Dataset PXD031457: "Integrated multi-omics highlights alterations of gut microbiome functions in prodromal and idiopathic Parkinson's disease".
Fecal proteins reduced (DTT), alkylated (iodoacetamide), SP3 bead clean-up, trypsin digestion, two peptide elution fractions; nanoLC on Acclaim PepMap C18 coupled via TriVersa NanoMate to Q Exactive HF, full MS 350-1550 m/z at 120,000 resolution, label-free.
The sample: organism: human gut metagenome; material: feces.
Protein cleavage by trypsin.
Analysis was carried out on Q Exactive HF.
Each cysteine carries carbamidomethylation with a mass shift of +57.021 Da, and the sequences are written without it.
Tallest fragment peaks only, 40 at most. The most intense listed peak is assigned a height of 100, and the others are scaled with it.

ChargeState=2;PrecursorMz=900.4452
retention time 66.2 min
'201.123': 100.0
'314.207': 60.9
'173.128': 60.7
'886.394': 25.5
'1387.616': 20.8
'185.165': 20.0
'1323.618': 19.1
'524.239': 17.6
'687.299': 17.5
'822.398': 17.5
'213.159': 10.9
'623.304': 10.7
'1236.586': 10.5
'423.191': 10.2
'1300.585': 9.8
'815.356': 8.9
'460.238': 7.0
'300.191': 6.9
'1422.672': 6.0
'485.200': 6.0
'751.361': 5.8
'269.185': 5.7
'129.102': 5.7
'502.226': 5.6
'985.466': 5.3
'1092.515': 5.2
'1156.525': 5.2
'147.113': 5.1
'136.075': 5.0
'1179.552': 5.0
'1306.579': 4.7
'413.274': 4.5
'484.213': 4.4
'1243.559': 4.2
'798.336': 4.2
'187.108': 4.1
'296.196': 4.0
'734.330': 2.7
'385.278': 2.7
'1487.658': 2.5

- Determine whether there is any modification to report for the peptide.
  Yes. On the peptide: oxidation on M15.

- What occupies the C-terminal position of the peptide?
  It is lysine (K).

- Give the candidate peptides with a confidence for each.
  1. TVLVSGSGNVAQYTM(ox)EK (confidence 0.99)

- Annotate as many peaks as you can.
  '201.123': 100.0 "b2"
'314.207': 60.9 "b3"
'173.128': 60.7 "a2"
'886.394': 25.5 "y7"
'1387.616': 20.8 "y13"
'185.165': 20.0 "internal VL-CO"
'1323.618': 19.1 "y13-CH4SO"
'524.239': 17.6 "y4"
'687.299': 17.5 "y5"
'822.398': 17.5 "y7-CH4SO"
'213.159': 10.9 "internal VL"
'623.304': 10.7 "y5-CH4SO"
'1236.586': 10.5 "y12-CH4SO"
'423.191': 10.2 "y3"
'1300.585': 9.8 "y12"
'815.356': 8.9 "y6"
'460.238': 7.0 "y4-CH4SO"
'300.191': 6.9 "internal LVS"
'1422.672': 6.0 "y14-CH4SO"
'485.200': 6.0 "?"
'751.361': 5.8 "y6-CH4SO"
'269.185': 5.7 "?"
'129.102': 5.7 "y1-H2O"
'502.226': 5.6 "?"
'985.466': 5.3 "y8"
'1092.515': 5.2 "?"
'1156.525': 5.2 "y10"
'147.113': 5.1 "y1"
'136.075': 5.0 "immonium Y"
'1179.552': 5.0 "y11-CH4SO"
'1306.579': 4.7 "?"
'413.274': 4.5 "b4"
'484.213': 4.4 "?"
'1243.559': 4.2 "y11"
'798.336': 4.2 "y6-NH3"
'187.108': 4.1 "internal VS"
'296.196': 4.0 "b3-H2O"
'734.330': 2.7 "?"
'385.278': 2.7 "a4"
'1487.658': 2.5 "?"

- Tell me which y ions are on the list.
  y1, y3, y4, y5, y6, y7, y8, y10, y11, y12 and y13.